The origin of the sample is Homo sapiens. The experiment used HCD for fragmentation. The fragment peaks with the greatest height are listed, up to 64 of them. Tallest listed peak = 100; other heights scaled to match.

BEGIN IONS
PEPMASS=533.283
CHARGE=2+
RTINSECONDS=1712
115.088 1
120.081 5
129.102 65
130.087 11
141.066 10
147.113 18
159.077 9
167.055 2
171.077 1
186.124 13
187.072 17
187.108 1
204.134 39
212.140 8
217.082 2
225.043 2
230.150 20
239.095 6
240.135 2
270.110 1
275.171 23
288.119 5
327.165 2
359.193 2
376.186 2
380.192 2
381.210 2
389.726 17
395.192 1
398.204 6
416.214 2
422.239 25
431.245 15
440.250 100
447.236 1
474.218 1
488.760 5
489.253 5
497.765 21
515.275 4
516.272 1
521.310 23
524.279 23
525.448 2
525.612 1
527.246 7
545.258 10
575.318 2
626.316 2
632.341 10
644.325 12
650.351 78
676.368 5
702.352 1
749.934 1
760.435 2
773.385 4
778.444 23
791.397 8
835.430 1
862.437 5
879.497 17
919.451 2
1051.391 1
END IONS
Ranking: {"ADTKEVFAGK": "99%"}
Modified residues: none
Elemental formula: C47H76N12O16
Theoretical neutral mass: 1064.5502 Da
Share of listed intensity explained: 93%
Residues whose order the peaks leave open: none
Ion assignments: 147.11 y1 +K, 204.13 y2 +G, 275.17 y3 +A, 422.24 y4 +F, 521.31 y5 +V, 650.35 y6 +E, 778.44 y7 +K, 389.73 y7++, 879.50 y8 +T, 440.25 y8++, 497.77 y9++ +D, 187.07 b2 +AD, 288.12 b3 +T, 416.21 b4 +K, 545.26 b5 +E, 644.33 b6 +V, 791.40 b7 +F, 862.44 b8 +A, 919.45 b9 +G, 129.10 y1-H2O, 130.09 y1-NH3, 186.12 y2-H2O, 187.11 y2-NH3, 632.34 y6-H2O, 760.44 y7-H2O, 381.21 y7-NH3++, 431.25 y8-H2O++, 488.76 y9-H2O++, 489.25 y9-NH3++, 270.11 b3-H2O, 398.20 b4-H2O, 527.25 b5-H2O, 626.32 b6-H2O, 773.39 b7-H2O, 159.08 a2, 524.28 precursor-H2O++, 212.14 int. TK-H2O, 217.08 int. DT, 230.15 int. TK, 359.19 int. TKE, 376.19 int. EVF, 474.22 int. DTKE, 120.08 F immonium